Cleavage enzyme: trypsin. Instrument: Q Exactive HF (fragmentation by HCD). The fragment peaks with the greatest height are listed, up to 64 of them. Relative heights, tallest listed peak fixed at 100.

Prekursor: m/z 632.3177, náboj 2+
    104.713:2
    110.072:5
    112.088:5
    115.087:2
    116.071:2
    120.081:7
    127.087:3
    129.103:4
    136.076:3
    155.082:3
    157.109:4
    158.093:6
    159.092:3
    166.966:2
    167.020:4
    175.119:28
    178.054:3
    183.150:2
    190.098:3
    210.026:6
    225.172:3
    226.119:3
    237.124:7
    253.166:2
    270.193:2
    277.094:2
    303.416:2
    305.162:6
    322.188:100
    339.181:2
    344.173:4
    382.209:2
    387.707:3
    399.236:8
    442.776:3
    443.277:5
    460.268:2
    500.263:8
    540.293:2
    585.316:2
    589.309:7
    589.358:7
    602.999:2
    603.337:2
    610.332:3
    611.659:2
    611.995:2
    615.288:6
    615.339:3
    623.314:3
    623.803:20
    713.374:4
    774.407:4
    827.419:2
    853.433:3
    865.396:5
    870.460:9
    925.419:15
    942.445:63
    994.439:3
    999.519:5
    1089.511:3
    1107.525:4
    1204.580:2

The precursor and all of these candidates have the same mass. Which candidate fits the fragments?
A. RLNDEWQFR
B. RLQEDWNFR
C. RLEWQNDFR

C, that is, RLEWQNDFR.

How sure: 99%
Explained peaks: imm(R-NH3) = 112.09, imm(F) = 120.08, y1-H2O = 157.11, y1-NH3 = 158.09, imm(W) = 159.09, y1 = 175.12, b2-NH3 = 253.17, b2 = 270.19, y2-NH3 = 305.16, y2 = 322.19, b3-NH3 = 382.21, b3 = 399.24, b4 = 585.32, parent-H2O^2 = 623.31, parent-NH3^2 = 623.80, b5 = 713.37, b6 = 827.42, y6 = 865.40, b7-NH3 = 925.42, b7 = 942.45, y7 = 994.44, b8 = 1089.51, y8 = 1107.53